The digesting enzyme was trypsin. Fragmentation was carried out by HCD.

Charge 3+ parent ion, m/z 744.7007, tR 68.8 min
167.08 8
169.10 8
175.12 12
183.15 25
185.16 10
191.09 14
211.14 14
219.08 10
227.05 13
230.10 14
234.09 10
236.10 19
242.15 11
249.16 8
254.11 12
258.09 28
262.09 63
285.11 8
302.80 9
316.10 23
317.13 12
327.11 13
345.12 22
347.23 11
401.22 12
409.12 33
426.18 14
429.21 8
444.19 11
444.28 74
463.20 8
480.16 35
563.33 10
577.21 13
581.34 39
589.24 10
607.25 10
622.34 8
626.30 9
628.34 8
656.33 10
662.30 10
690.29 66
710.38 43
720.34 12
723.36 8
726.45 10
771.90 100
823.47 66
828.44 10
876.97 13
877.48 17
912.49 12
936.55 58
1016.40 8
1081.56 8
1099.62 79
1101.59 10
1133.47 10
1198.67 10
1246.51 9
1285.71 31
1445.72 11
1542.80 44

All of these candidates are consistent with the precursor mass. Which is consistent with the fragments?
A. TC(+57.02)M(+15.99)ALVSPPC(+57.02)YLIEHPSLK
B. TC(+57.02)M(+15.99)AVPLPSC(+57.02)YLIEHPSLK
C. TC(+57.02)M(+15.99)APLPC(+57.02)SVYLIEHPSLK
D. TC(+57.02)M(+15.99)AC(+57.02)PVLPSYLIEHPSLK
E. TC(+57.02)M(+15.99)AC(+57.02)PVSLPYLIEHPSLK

Option C, TC(+57.02)M(+15.99)APLPC(+57.02)SVYLIEHPSLK.

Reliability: very high
Identified fragments: int. AP 169.10; int. PL-CO 183.15; int. M(+15.99)A-CO 191.09; int. PL 211.14; int. M(+15.99)A 219.08; int. PC(+57.02)-CO 230.10; a2 234.09; int. PC(+57.02) 258.09; b2 262.09; b3-CH4SO 345.12; y3 347.23; b3 409.12; int. M(+15.99)APL 429.21; int. PC(+57.02)SV 444.19; y4 444.28; b4 480.16; y5-H2O 563.33; b5 577.21; y5 581.34; int. PC(+57.02)SVY 607.25; b6-CH4SO 626.30; a6 662.30; b6 690.29; y6 710.38; int. PC(+57.02)SVYL 720.34; y13 2+ 771.90; y7 823.47; y14 2+ 828.44; y15 2+ 876.97; y15 2+ iso1 877.48; y16 2+ 912.49; y8 936.55; b9-H2O 1016.40; y9 1099.62; b10 1133.47; y11 1285.71; y13 1542.80